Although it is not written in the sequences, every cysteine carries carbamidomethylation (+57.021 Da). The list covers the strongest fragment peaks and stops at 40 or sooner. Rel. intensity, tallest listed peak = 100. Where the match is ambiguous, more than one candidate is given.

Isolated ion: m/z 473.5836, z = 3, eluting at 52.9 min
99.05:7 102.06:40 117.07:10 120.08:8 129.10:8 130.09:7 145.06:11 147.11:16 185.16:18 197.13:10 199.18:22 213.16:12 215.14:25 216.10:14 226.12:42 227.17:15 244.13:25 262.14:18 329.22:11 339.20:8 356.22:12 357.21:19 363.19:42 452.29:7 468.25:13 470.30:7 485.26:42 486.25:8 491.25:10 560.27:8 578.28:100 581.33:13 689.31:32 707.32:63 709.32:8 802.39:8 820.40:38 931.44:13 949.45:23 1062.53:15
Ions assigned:
| m/z | ion |
|---|---|
| 147.11 | y1 |
| 262.14 | y2 |
| 363.19 | y3 |
| 491.25 | y4 |
| 578.28 | y5 |
| 707.32 | y6 |
| 820.40 | y7 |
| 949.45 | y8 |
| 1062.53 | y9 |
| 145.06 | b2 |
| 244.13 | b3 |
| 357.21 | b4 |
| 470.30 | b5 |
| 129.10 | y1-H2O |
| 130.09 | y1-NH3 |
| 560.27 | y5-H2O |
| 689.31 | y6-H2O |
| 802.39 | y7-H2O |
| 931.44 | y8-H2O |
| 226.12 | b3-H2O |
| 339.20 | b4-H2O |
| 452.29 | b5-H2O |
| 581.33 | b6-H2O |
| 117.07 | a2 |
| 329.22 | a4 |
| 185.16 | int VI-CO |
| 199.18 | int IL-CO |
| 213.16 | int VI |
| 216.10 | int SQ |
| 227.17 | int IL |
| 356.22 | int ILE |
| 485.26 | int LELE |
| 102.06 | Imm-E |
Candidate: GSVILELESQTDK - 99%
PTMs: none
Theoretical neutral mass: 1417.7300 Da
Precursor error: -0.8 ppm
Backbone bonds with an ion: 11 of 12
Protein: Leukotriene A(4) hydrolase (SMACR_06601, A0A8S9A0U2)
Position in protein: 93-105
Order not fixed by the main ion series: G1-S2

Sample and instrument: Sample species: Sordaria macrospora. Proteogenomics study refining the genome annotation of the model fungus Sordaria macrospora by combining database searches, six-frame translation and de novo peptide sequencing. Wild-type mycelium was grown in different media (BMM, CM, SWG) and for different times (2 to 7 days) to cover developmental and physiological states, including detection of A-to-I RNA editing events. Conditions of this sample: strain: R19027 (wild type); genotype: wild type; genome: PRJNA391581; material: mycelium; time: 7 days; medium: BMM liquid medium; method: trypsin digestion, pH 8. The proteins underwent trypsin digestion.